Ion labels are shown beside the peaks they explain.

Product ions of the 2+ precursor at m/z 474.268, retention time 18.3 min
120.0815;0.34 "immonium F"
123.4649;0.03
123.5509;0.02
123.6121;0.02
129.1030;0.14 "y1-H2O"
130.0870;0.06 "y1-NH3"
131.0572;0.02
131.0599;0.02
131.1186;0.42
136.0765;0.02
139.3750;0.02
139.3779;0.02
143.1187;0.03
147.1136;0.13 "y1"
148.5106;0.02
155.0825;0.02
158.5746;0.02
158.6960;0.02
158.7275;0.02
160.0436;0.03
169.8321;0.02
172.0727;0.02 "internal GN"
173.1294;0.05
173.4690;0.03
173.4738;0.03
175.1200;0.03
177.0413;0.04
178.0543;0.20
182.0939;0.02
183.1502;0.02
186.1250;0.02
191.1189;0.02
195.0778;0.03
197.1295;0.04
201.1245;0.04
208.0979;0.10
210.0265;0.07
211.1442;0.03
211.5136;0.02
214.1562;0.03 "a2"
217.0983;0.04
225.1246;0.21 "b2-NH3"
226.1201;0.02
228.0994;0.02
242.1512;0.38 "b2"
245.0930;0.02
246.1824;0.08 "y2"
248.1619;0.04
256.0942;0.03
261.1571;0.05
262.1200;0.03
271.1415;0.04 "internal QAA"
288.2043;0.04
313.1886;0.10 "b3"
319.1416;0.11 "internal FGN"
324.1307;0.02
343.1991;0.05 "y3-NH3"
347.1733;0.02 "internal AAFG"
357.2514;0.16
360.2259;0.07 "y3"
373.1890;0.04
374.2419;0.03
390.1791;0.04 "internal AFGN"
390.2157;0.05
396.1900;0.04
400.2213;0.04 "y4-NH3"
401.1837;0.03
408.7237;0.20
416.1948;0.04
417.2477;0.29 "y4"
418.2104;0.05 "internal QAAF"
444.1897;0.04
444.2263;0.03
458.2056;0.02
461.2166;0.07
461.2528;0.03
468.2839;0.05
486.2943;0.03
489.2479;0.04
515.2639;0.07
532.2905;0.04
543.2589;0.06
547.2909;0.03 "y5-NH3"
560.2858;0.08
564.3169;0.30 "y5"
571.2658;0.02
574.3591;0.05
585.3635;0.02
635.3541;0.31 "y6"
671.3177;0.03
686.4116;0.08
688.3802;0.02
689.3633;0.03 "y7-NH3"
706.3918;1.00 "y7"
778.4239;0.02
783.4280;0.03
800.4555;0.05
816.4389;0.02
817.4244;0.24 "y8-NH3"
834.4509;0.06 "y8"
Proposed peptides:
1. LQAAFGNVK (high)
Modified residues: none | Elemental formula: C43H70N12O12 | Share of listed intensity explained: 55% | Backbone bonds with an ion: 8 of 8 | Neutral mass: 946.521 Da

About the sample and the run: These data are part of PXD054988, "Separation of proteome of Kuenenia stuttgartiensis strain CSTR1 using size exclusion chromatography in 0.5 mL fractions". This sample is of Candidatus Kuenenia stuttgartensis origin. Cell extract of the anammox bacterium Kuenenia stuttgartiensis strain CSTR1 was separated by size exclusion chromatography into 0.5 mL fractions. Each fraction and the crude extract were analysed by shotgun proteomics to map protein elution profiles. Sample conditions: run type: fraction series; strain: CSTR1; material: cell extract; extract: size exclusion fraction F18 (0.5 mL); fraction: F18. The digesting enzyme was trypsin. Acquired on Orbitrap Fusion with HCD.